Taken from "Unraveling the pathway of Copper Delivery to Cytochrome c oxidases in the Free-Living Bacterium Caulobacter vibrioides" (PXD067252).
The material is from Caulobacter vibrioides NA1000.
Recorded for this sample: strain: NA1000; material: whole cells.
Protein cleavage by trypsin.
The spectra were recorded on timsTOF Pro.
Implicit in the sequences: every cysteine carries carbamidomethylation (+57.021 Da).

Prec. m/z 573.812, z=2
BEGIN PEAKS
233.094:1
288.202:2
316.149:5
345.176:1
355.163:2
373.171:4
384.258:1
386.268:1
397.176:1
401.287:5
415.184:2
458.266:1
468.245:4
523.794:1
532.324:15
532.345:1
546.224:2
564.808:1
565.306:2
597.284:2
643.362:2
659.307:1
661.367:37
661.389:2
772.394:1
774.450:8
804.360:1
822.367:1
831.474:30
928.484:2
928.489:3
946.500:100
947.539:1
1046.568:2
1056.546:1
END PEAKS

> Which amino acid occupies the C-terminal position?
R, arginine.

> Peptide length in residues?
Length: 10 residues.

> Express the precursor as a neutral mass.
1145.609 Da. Working: subtract the proton mass 1.00728 from the m/z, then multiply by 2.

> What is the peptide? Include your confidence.
TVDGLEMLLR
Estimated probability: 99%

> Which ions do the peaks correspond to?
y2: 288.202
y3: 401.287
y4: 532.324
y5: 661.367
y6: 774.450
y7: 831.474
y8: 946.500
b3: 316.149
b4: 373.171
y3-NH3: 384.258
y5-H2O: 643.362
y8-H2O: 928.489
b4-H2O: 355.163
b5-H2O: 468.245
b6-H2O: 597.284
a4: 345.176
precursor-H2O++: 564.808

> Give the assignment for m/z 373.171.
Peak at m/z 373.171, assigned b4: the first 4 residues (TVDG), charge 1+.

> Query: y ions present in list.
y2, y3, y4, y5, y6, y7 and y8.

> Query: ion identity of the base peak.
The peak at m/z 946.500 is y8: the last 8 residues (DGLEMLLR), charge 1+.